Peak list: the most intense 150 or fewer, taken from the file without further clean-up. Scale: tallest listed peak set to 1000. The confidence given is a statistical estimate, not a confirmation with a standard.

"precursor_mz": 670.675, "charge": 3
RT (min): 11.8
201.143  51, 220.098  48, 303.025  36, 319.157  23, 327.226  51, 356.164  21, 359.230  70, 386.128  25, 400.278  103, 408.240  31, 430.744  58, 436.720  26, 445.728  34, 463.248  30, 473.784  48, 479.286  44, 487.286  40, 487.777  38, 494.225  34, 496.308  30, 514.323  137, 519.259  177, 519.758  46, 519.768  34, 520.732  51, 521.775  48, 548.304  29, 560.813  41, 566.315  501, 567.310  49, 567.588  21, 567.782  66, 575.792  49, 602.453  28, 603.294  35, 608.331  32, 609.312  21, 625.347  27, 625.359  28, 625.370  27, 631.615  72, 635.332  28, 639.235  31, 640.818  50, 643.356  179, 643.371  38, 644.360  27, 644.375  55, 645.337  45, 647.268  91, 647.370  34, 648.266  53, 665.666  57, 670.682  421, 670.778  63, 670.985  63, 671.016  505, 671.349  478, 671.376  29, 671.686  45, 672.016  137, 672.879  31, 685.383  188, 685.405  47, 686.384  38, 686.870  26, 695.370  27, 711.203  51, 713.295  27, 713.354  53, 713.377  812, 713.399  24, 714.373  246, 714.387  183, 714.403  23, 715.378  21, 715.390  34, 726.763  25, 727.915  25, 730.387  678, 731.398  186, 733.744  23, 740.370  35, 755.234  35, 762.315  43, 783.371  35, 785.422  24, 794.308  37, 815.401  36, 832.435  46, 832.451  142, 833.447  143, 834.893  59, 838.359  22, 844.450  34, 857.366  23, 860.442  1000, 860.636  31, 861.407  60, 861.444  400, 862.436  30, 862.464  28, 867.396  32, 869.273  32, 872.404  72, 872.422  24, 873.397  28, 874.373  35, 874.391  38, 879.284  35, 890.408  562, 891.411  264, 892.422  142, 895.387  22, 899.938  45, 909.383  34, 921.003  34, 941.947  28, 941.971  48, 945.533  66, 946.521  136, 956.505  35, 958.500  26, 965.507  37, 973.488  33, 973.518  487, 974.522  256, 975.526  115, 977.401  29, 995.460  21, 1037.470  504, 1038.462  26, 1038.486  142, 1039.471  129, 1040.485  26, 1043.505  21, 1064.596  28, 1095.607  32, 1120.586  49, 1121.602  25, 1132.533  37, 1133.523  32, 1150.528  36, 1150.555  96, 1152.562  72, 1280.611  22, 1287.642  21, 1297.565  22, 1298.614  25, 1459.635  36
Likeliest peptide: (cam)-RPPSAFFLFC(cam)SENRPK
Probability: 55%
Observed mass: 2009.003 Da
What each peak is: 860.442 b(7) | 713.377 b(6) | 730.387 y(6) | 890.408 y(7) | 1037.470 y(8) | 566.315 b(5) | 973.518 b(8) | 861.444 b(7) M+1 | 891.411 y(7) M+1 | 974.522 b(8) M+1 | 685.383 a(6) | 731.398 y(6) M+1 | 643.356 y(5) | 833.447 a(7) M+1 | 832.451 a(7) | 975.526 b(8) M+2 | 1150.555 y(9) | 872.404 y(7)-H2O | 945.533 a(8) | 713.354 y(6)-NH3 | 640.818 b(10)^2 | 1120.586 b(9) | 575.792 y(9)^2 | 560.813 b(9)^2 | 686.384 a(6) M+1 | 956.505 b(8)-NH3 | 408.240 b(3) | 548.304 b(5)-H2O | 644.360 y(5) M+1 | 625.347 y(5)-H2O | 695.370 b(6)-H2O | 1280.611 b(10)

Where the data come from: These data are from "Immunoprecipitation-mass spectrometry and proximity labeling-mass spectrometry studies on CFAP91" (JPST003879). Biological source: Mus musculus. Cleaved with trypsin.